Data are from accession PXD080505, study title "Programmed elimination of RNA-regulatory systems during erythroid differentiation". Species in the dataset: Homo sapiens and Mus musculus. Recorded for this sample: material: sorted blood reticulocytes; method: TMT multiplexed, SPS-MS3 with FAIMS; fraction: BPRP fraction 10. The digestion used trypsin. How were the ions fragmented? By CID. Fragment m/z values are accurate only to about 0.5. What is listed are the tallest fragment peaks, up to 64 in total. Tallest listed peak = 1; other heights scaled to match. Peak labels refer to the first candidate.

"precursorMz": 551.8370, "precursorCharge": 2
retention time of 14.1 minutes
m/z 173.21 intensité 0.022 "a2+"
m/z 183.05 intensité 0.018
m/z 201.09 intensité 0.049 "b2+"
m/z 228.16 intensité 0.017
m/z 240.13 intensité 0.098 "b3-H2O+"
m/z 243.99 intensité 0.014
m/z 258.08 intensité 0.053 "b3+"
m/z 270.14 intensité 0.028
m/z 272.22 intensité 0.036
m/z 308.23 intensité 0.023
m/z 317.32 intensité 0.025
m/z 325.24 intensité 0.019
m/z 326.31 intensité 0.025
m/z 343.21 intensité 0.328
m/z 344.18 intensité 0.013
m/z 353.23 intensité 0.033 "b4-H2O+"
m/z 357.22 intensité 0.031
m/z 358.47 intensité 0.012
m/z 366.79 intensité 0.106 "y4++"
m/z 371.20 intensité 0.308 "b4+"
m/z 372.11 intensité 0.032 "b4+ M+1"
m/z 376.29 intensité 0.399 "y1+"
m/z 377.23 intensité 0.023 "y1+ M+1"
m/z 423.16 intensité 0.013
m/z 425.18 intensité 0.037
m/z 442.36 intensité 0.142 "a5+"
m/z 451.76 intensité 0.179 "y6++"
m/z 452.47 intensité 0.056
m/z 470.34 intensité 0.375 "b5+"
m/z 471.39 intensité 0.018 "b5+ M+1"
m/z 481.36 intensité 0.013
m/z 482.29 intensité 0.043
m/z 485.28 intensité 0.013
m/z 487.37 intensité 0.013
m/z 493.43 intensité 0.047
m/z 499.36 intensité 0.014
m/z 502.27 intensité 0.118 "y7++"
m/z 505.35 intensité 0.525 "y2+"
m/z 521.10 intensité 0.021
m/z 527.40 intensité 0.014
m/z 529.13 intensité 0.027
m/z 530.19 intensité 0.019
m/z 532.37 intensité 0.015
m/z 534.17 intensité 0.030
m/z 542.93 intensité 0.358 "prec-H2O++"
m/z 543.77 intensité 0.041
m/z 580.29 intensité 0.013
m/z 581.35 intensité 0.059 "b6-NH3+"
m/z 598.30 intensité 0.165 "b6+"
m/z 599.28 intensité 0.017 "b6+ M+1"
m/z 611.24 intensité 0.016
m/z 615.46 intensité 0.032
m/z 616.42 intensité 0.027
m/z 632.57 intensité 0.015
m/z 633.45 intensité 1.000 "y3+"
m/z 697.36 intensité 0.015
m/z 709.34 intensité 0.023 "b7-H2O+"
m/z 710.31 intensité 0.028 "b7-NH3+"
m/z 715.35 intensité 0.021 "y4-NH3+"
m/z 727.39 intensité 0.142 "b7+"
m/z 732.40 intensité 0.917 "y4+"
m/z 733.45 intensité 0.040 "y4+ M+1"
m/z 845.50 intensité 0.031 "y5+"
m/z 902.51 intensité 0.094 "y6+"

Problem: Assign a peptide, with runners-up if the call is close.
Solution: VTGIVQEK[TMT6plex] (confident)

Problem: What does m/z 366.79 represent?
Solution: m/z 366.79 is assigned as y4++, that is, the last 4 residues (VQEK), charge 2+.

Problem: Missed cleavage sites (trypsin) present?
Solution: None present.

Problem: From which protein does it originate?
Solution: E3 ubiquitin-protein ligase RNF123 (RNF123, Q5XPI4, Homo sapiens), residues 26 to 33; the same sequence is also encoded elsewhere (other genes: 1).